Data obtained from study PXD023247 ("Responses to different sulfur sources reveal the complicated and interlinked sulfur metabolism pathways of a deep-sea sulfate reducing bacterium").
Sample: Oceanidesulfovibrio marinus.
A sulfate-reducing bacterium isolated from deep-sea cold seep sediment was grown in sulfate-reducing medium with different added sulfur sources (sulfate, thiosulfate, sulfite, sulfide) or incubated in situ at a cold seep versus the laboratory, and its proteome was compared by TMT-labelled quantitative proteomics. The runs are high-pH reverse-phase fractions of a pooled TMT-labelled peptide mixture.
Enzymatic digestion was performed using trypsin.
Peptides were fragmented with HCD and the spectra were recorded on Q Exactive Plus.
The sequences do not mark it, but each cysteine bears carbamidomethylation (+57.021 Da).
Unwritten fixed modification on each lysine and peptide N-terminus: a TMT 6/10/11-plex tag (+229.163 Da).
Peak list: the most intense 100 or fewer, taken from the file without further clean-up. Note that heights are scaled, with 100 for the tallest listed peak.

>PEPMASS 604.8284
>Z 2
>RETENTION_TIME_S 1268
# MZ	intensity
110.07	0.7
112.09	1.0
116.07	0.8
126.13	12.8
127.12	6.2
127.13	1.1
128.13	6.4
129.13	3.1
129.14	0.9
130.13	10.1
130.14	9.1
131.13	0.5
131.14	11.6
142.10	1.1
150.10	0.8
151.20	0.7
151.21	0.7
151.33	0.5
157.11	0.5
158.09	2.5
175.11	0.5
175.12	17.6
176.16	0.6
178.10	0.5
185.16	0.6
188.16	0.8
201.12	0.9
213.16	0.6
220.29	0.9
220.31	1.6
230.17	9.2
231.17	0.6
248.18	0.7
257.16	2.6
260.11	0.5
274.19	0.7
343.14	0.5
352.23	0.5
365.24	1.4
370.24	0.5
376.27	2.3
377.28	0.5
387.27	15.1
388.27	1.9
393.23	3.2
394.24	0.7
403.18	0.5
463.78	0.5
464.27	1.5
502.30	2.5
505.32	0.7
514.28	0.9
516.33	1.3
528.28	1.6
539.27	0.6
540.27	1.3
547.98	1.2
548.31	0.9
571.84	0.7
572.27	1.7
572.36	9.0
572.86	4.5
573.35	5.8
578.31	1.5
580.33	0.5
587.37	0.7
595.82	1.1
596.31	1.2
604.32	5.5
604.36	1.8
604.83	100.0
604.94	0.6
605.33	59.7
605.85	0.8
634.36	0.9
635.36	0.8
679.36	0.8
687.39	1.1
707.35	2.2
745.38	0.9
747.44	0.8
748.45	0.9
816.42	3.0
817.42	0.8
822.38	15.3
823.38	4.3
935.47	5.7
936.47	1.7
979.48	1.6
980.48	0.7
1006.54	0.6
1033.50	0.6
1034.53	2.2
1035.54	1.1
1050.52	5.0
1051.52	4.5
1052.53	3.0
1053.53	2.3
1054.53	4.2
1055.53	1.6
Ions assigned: 175.12 (y1+), 274.19 (y2+), 387.27 (y3+), 502.30 (y4+), 745.38 (y6+), 816.42 (y7+), 393.23 (b1+), 464.27 (b2+), 578.31 (b3+), 707.35 (b4+), 822.38 (b5+), 935.47 (b6+), 1034.53 (b7+), 157.11 (y1-H2O+), 158.09 (y1-NH3+), 257.16 (y2-NH3+), 370.24 (y3-NH3+), 365.24 (a1+), 679.36 (a4+), 1006.54 (a7+), 595.82 (precursor-H2O++), 596.31 (precursor-NH3++), 604.83 (precursor++), 185.16 (LV-CO internal), 213.16 (LV internal), 112.09 (imm R-NH3), 230.17 (whole tag), 126.13 (tag reporter), 127.12 (tag reporter), 127.13 (tag reporter), 128.13 (tag reporter), 129.13 (tag reporter), 129.14 (tag reporter), 130.13 (tag reporter), 130.14 (tag reporter), 131.13 (tag reporter), 131.14 (tag reporter), 231.17 (whole tag isotope), 388.27 (y3+ isotope), 394.24 (b1+ isotope), 605.33 (precursor++ isotope), 817.42 (y7+ isotope), 823.38 (b5+ isotope), 936.47 (b6+ isotope), 1035.54 (b7+ isotope)
Best hit: YANEDLVR - 99%
PTMs: only the fixed ones; Molecular formula: C50[13C]4H86N13[15N]O17; Precursor error: +1.9 ppm; Bond coverage: 7 of 7; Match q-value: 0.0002; Protein's organism: Oceanidesulfovibrio marinus; Measured neutral mass: 1207.642 Da